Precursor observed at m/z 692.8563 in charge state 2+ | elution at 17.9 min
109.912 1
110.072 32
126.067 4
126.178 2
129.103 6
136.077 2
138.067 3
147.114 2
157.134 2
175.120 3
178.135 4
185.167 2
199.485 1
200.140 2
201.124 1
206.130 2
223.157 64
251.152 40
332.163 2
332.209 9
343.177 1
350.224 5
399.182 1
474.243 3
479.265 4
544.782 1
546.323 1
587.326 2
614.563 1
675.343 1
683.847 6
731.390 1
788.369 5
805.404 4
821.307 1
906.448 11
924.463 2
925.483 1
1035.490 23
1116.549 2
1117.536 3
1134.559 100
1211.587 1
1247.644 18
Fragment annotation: y1 at 175.120, y4 at 474.243, y5 at 587.326, y6 at 805.404, y7 at 906.448, y8 at 1035.490, y9 at 1134.559, y10 at 1247.644, b2 at 251.152, b3 at 350.224, b4 at 479.265, y3-NH3 at 343.177, y6-NH3 at 788.369, y9-H2O at 1116.549, y9-NH3 at 1117.536, b3-H2O at 332.209, a2 at 223.157, p-H2O^2 at 683.847, internal W(diox)L at 332.163, Imm-H at 110.072
Top candidate: HIVETW(diox)LNNAR, probability 0.90
PTMs: dioxidation on W6
Elemental formula: C60H93N19O19
Theoretical neutral mass: 1383.6895 Da
Mass error: +6.2 ppm
Share of listed intensity explained: 88%
Bonds covered: 8 of 10
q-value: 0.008
Residues the ladder does not order: N8-A10

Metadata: Sample source (organism): Acididesulfobacillus acetoxydans. Proteins were cut into peptides with trypsin. Instrument: Orbitrap Exploris 480; fragmentation: HCD.